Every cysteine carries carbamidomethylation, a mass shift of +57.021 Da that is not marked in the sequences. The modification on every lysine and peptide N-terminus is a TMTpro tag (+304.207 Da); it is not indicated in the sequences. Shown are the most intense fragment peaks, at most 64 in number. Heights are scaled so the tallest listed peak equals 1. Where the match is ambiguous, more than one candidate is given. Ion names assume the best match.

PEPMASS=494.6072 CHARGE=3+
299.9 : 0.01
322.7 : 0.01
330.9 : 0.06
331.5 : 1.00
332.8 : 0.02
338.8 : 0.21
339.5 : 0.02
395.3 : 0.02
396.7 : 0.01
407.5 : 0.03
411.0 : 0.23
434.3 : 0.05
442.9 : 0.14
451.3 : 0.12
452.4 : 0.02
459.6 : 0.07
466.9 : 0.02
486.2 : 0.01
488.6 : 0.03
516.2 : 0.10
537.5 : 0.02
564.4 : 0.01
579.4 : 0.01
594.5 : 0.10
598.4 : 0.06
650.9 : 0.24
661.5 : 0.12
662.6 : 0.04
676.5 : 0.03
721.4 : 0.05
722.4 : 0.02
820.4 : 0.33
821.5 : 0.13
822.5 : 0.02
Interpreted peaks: 407.5 = b4++ | 442.9 = b5++ | 451.3 = y1 | 452.4 = y1 isotope | 488.6 = prec-H2O+++ | 516.2 = b6++ | 598.4 = y2
Likeliest peptide: YCANAFK
Probability correct: 85%
Runners-up: none
PTMs: only the fixed ones | Formula: C55[13C]14H106N12[15N]4O17S | Monoisotopic mass: 1480.7994 Da | Precursor error: +0.3 ppm | Bond coverage: 3 of 6 | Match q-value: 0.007 | Protein: ATP-binding cassette sub-family E member 1 (ABCE1, P61221) | Position in protein: 87-93 | Protein's organism: Homo sapiens

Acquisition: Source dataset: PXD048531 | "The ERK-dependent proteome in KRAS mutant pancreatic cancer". Organism: Homo sapiens. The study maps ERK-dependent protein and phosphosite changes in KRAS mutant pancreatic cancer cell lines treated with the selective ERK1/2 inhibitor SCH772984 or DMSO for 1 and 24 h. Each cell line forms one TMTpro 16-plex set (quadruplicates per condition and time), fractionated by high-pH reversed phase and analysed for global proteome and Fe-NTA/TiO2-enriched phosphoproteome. The proteins were cleaved with trypsin. Measured on Orbitrap Fusion Lumos (CID). Fragment tolerance: 0.5 m/z.